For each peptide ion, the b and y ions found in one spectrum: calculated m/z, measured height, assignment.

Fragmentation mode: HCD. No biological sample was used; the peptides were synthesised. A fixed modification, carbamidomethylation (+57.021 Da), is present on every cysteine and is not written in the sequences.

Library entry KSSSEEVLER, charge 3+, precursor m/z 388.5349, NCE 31
175.119 519 y1
209.126 60 y3^2+
216.134 20 b2
258.661 30 y4^2+
304.162 400 y2
374.180 20 b7^2+
390.198 60 b4
417.246 999 y3
516.314 350 y4
519.241 210 b5
645.357 100 y5
648.284 370 b6
747.352 60 b7

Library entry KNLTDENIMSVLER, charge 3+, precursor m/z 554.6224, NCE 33
175.119 140 y1
304.162 60 y2
356.229 40 b3
367.697 20 y6^2+
408.198 30 b7^2+
417.246 240 y3
457.277 30 b4
464.740 20 b8^2+
516.314 190 y4
572.304 100 b5
603.346 999 y5
701.346 120 b6
734.387 759 y6
815.389 470 b7
847.471 60 y7
928.473 190 b8

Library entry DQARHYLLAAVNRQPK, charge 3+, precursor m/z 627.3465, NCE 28
244.166 166 y2
386.180 500 b6^2+
442.722 999 b7^2+
499.264 500 b8^2+
534.783 666 b9^2+
570.301 333 b10^2+
608.290 166 b5
642.368 166 y5
741.437 333 y6
812.474 333 y7
818.937 500 b14^2+
883.511 500 y8
996.595 166 y9

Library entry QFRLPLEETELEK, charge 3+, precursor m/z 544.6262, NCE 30
147.113 333 y1
273.163 70 b4^2+
276.155 210 y2
310.169 70 y5^2+
321.690 421 b5^2+
378.232 88 b6^2+
389.239 333 y3
432.235 70 b3
442.753 18 b7^2+
507.274 35 b8^2+
518.282 193 y4
545.319 946 b4
619.330 596 y5
678.862 210 b11^2+
743.383 70 b12^2+
748.372 806 y6
752.406 280 y12^2+
755.456 193 b6
877.415 999 y7
884.499 123 b7
990.499 175 y8
1087.552 70 y9

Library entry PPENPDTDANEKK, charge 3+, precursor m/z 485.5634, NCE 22
147.113 100 y1
259.650 20 y4^2+
275.208 310 y2
295.169 569 y5^2+
352.682 110 y6^2+
403.206 839 y7^2+
404.250 30 y3
438.198 599 b4
509.246 120 y9^2+
518.293 240 y4
566.267 20 y10^2+
589.330 300 y5
630.789 70 y11^2+
650.278 779 b6
654.789 20 b12^2+
679.315 999 y12^2+
704.357 370 y6
751.326 90 b7
805.405 410 y7
866.353 410 b8
937.390 100 b9
1051.433 50 b10
1180.475 50 b11

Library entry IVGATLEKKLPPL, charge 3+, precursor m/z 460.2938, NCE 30
132.102 140 y1
213.160 170 b2
229.155 470 y2
270.181 10 b3
326.207 999 y3
412.766 20 y7^2+
439.292 30 y4
442.266 20 b5
469.308 50 y8^2+
470.795 20 b9^2+
519.832 190 y9^2+
555.350 60 b6
567.386 30 y5
583.861 879 y11^2+
624.390 40 b12^2+
633.395 450 y12^2+
695.481 90 y6
824.524 90 y7
937.608 30 y8
940.583 120 b9
1038.656 20 y9

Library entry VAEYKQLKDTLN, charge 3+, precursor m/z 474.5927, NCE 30
133.061 999 y1
171.113 519 b2
246.145 70 y2
300.155 140 b3
416.732 10 b7^2+
462.219 20 y4
463.219 40 b4
480.280 110 y8^2+
480.779 40 b8^2+
538.293 70 b9^2+
561.811 140 y9^2+
588.817 90 b10^2+
590.314 130 y5
591.314 50 b5
626.333 150 y10^2+
645.359 70 b11^2+
661.851 380 y11^2+
703.398 90 y6
719.372 70 b6
831.457 90 y7
832.456 110 b7
959.552 40 y8
960.551 30 b8
1122.615 20 y9

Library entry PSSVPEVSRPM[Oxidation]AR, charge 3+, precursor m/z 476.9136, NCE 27
175.119 20 y1
185.092 130 b2
272.124 70 b3
371.193 50 b4
416.727 60 y7^2+
490.244 10 y4
529.774 759 y9^2+
579.308 90 y10^2+
597.288 10 b6
622.824 629 y11^2+
666.340 999 y12^2+

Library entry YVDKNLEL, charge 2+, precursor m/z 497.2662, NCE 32
132.102 949 y1
261.145 60 y2
263.139 509 b2
367.198 90 b6^2+
378.166 80 b3
488.271 80 y4
506.261 130 b4
616.366 140 y5
620.304 440 b5
731.393 999 y6
733.388 490 b6
830.462 310 y7
862.430 290 b7

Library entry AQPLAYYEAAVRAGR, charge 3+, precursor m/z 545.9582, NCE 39
175.119 130 y1
200.103 340 b2
232.140 30 y2
303.178 110 y3
350.714 180 y7^2+
415.236 60 y8^2+
459.279 20 y4
496.767 240 y9^2+
558.347 10 y5
578.299 420 y10^2+
613.817 999 y11^2+
629.384 50 y6
670.359 529 y12^2+
700.421 110 y7
718.886 869 y13^2+
829.464 100 y8
992.527 120 y9
1155.591 60 y10
1226.628 60 y11
1339.712 10 y12

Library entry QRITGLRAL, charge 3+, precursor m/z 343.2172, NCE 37
132.102 137 y1
203.139 78 y2
285.167 940 b2
359.240 607 y3
398.251 98 b3
450.293 39 y8^2+
472.324 313 y4
499.299 39 b4
529.346 999 y5
556.320 59 b5
630.393 333 y6
669.404 118 b6
743.477 78 y7

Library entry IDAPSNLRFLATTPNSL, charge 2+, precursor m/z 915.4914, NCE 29
219.134 50 y2
229.118 120 b2
300.155 40 b3
333.177 60 y3
430.230 999 y4
531.277 180 y5
598.283 10 b6
632.325 20 y6
700.880 10 b13^2+
703.362 20 y7
711.367 20 b7
765.917 30 y14^2+
849.944 10 b16^2+
867.468 40 b8
1014.537 40 b9
1119.616 40 y10
1127.621 140 b10
1198.658 160 b11
1232.700 30 y11
1299.706 150 b12
1346.743 10 y12
1400.753 480 b13
1433.775 20 y13
1530.828 40 y14

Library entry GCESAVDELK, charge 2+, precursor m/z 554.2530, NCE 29
147.113 80 y1
218.059 629 b2
260.197 140 y2
347.102 110 b3
389.239 90 y3
434.134 30 b4
504.266 250 y4
505.171 20 b5
525.742 70 y9^2+
603.335 250 y5
674.372 280 y6
761.404 839 y7
890.447 999 y8